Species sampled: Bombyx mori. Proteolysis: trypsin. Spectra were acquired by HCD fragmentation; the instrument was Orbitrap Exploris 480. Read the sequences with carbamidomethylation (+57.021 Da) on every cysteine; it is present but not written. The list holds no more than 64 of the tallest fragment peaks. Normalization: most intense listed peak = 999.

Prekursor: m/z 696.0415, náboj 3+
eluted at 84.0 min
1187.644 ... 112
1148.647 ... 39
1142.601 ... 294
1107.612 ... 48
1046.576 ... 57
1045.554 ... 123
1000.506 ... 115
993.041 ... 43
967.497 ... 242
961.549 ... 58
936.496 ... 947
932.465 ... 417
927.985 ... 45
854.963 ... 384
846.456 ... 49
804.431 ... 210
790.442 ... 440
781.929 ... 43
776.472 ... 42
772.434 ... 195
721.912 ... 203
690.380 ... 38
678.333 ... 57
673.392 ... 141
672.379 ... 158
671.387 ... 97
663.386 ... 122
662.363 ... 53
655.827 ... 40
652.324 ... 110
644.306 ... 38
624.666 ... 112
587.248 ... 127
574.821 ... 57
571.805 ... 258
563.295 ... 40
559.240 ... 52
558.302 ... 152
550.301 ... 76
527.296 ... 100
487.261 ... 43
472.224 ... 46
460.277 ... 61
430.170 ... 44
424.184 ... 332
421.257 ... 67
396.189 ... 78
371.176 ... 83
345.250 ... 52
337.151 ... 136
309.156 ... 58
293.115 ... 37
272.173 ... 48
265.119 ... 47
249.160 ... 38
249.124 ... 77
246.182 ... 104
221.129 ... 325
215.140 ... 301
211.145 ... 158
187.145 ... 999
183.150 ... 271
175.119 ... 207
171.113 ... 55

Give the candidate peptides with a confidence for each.
TLYEHVRPEGQILEFVR - 0.99

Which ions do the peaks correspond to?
{"y1+": 175.119, "a2+": 187.145, "b2+": 215.140, "internal YE-CO": 265.119, "internal YE": 293.115, "y3+": 421.257, "internal YEH": 430.170, "y4+": 550.301, "b9++": 563.295, "y15+++": 624.666, "b5+": 644.306, "b11++": 655.827, "y16+++": 662.363, "y5+": 663.386, "y11++": 672.379, "y12++": 721.912, "y6+": 776.472, "y13-NH3++": 781.929, "y13++": 790.442, "y14-NH3++": 846.456, "y14++": 854.963, "y15-NH3++": 927.985, "y15++": 936.496, "y8+": 961.549, "y16++": 993.041, "y10+": 1187.644}